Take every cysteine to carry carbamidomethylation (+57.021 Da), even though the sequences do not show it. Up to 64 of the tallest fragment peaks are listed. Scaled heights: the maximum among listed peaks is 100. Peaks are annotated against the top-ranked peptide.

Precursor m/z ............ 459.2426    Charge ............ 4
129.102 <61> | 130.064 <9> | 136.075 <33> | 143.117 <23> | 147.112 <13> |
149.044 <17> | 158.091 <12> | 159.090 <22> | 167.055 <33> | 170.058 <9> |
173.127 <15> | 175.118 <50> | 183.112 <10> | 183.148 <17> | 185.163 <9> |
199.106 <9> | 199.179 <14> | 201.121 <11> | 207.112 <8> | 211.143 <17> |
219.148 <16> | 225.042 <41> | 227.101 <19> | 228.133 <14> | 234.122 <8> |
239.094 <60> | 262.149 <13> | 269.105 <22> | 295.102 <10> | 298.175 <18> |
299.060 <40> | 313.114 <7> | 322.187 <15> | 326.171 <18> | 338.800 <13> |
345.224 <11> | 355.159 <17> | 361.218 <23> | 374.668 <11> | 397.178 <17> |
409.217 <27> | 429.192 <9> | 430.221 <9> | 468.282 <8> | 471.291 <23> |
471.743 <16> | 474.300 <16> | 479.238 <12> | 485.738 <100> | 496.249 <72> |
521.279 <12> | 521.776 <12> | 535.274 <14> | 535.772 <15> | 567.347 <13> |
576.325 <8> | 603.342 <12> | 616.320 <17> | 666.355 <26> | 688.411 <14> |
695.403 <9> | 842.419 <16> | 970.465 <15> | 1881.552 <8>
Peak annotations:
y1 175.118
y2 322.187
y3 409.217
y4 496.249
y6 666.355
b5 616.320
b7 842.419
b8 970.465
b8^2+ 485.738
b9^2+ 535.274
y1-NH3 158.091
a2 199.179
int PEQ 355.159
b9^2+ iso1 535.772
Sequences that fit:
#1 LLDHHPEQVVGISSFR | 0.99
Mods: none
Elemental formula: C82H128N24O24
Intensity explained: 32%
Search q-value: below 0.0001
Protein match: Putative ATPase, AAA family (NITMOv2_0800, A0A0K2G8G9)
Position in protein: 553-568
Precursor neutral mass: 1832.941 Da

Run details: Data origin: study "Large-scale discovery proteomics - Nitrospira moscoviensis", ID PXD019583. Source organism: Nitrospira moscoviensis. Recorded for this sample: run type: fraction series; strain: M-1; genome: NZ_CP011801.1; material: cells; medium: NOB mineral salts medium with nitrite; setting: membrane bioreactor, steady state; extract: soluble protein fraction, high pH reversed-phase fractionated; fraction: high pH fraction 6. Proteins were digested with trypsin. Instrument of acquisition: Q Exactive.